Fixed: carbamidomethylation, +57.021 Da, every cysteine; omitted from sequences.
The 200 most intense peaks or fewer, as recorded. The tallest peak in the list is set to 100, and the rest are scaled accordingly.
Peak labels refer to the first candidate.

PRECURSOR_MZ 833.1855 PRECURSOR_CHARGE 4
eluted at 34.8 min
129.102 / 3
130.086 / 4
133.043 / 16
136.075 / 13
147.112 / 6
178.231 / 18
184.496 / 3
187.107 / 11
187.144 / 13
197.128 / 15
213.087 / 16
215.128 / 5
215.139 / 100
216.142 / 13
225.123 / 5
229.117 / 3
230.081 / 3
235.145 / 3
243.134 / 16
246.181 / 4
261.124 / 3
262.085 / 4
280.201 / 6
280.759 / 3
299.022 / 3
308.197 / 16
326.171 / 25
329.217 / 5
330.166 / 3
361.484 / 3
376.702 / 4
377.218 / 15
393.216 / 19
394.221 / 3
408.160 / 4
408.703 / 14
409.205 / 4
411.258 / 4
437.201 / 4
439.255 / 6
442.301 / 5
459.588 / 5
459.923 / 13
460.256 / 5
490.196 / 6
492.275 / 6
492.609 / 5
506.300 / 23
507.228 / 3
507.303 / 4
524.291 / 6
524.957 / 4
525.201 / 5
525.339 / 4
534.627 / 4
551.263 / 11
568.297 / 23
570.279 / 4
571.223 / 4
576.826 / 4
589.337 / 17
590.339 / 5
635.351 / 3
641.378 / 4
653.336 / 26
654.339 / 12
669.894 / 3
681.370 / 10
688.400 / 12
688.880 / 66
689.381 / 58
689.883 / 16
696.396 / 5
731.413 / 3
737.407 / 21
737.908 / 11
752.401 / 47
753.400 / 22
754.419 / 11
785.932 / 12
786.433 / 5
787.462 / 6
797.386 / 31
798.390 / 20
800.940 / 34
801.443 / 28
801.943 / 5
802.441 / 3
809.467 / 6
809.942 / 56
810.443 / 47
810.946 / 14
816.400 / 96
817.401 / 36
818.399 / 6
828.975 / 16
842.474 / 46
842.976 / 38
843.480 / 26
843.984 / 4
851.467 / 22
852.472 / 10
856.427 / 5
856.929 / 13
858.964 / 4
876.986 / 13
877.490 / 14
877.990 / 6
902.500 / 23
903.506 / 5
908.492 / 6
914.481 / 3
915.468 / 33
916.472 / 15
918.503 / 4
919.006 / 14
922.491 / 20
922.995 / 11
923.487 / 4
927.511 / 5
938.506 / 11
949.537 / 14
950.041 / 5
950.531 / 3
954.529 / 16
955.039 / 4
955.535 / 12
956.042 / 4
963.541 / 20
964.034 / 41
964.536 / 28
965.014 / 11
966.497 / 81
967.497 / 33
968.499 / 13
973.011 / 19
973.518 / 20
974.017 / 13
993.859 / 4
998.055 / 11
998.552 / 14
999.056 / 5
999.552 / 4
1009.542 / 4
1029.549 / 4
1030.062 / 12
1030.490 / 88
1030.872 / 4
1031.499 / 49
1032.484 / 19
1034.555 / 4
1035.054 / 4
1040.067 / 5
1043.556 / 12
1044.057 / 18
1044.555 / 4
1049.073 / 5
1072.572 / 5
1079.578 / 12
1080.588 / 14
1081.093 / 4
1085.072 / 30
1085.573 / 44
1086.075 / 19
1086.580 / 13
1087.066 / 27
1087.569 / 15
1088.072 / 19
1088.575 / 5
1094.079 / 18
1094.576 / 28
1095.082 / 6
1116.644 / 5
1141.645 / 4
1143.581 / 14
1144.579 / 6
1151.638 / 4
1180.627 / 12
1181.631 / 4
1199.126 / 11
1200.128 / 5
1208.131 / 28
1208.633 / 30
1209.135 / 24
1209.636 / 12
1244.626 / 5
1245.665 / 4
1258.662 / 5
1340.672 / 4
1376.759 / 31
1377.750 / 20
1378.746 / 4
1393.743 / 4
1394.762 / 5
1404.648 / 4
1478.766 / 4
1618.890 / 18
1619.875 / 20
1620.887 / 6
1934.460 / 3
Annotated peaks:
y1 +K 147.112
y2 +V 246.181
y3 +M(+15.99) 393.216
y4 +I 506.300
y5 +M(+15.99) 653.336
y6 +Y 816.400
y6++ 408.703
y7 +V 915.468
y8 +D 1030.490
y9 +I 1143.581
y10 +T 1244.626
y11 +C 1404.648
y14++ +PPI 856.427
b2 +EI 243.134
b5 +PDL 568.297
b14 1618.890
b14++ 809.942
b17++ +PPI 963.541
b18++ +C 1043.556
b19++ +T 1094.079
b21++ +ID 1208.131
y1-H2O 129.102
y1-NH3 130.086
y3-CH4SO 329.217
y4-CH4SO 442.301
y5-CH4SO 589.337
y6-CH4SO 752.401
y6-CH4SO++ 376.702
y7-CH4SO 851.467
y8-CH4SO 966.497
y9-CH4SO 1079.578
y10-CH4SO 1180.627
y18-H2O++ 1094.576
b2-H2O 225.123
b4-H2O 437.201
b12-NH3++ 688.880
b13-NH3++ 737.407
b14-H2O++ 800.940
b17-H2O++ 954.529
b18-H2O++ 1034.555
b19-H2O++ 1085.072
b19-NH3++ 1085.573
b21-H2O++ 1199.126
a2 215.139
int(PD) 213.087
int(DL) 229.117
int(M(+15.99)I) 261.124
int(CT) 262.085
int(PPI) 308.197
int(IPD) 326.171
int(TID) 330.166
int(M(+15.99)IM(+15.99)) 408.160
int(IPDL) 439.255
int(CTID) 490.196
int(M(+15.99)IM(+15.99)V) 507.228
int(DVYM(+15.99)) 525.201
int(YM(+15.99)IM(+15.99)) 571.223
int(PDLLEK) 696.396
imm C(cam) 133.043
imm Y 136.075
a2 isotope 216.142
y3 isotope 394.221
y6++ isotope 409.205
y4 isotope 507.303
y5-CH4SO isotope 590.339
y5 isotope 654.339
b12-NH3++ isotope 689.381
b12-NH3++ 2nd isotope 689.883
b13-NH3++ isotope 737.908
y6-CH4SO isotope 753.400
b14-H2O++ isotope 801.443
b14-H2O++ 2nd isotope 801.943
b14-H2O++ 3rd isotope 802.441
b14++ isotope 810.443
b14++ 2nd isotope 810.946
y6 isotope 817.401
y6 2nd isotope 818.399
y7-CH4SO isotope 852.472
y7 isotope 916.472
b17-H2O++ isotope 955.039
b17++ isotope 964.034
b17++ 2nd isotope 964.536
y8-CH4SO isotope 967.497
y8-CH4SO 2nd isotope 968.499
y8 isotope 1031.499
b18-H2O++ isotope 1035.054
b18++ isotope 1044.057
b18++ 2nd isotope 1044.555
y9-CH4SO isotope 1080.588
b19-NH3++ isotope 1086.075
b19-NH3++ 2nd isotope 1086.580
y18-H2O++ isotope 1095.082
y9 isotope 1144.579
y10-CH4SO isotope 1181.631
b21++ isotope 1208.633
b21++ 2nd isotope 1209.135
b21++ 3rd isotope 1209.636
Candidate sequences:
1. EIPDLLEKGERLPQPPICTIDVYM(+15.99)IM(+15.99)VK (prob. 99%)
Elemental formula: C148H245N35O45S3
Precursor error: +0.2 ppm
Bonds covered: 14 of 27
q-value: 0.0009
Protein match: Receptor tyrosine-protein kinase erbB-2 (ERBB2, P04626)
Species: Homo sapiens
Measured neutral mass: 3328.713 Da

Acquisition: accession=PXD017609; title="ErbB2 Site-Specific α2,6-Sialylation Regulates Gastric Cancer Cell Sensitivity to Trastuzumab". Derived from Homo sapiens. Sample conditions: material: ErbB2 immunoprecipitate, gel band. Protease used: trypsin. Which instrument and fragmentation? Orbitrap Fusion and HCD.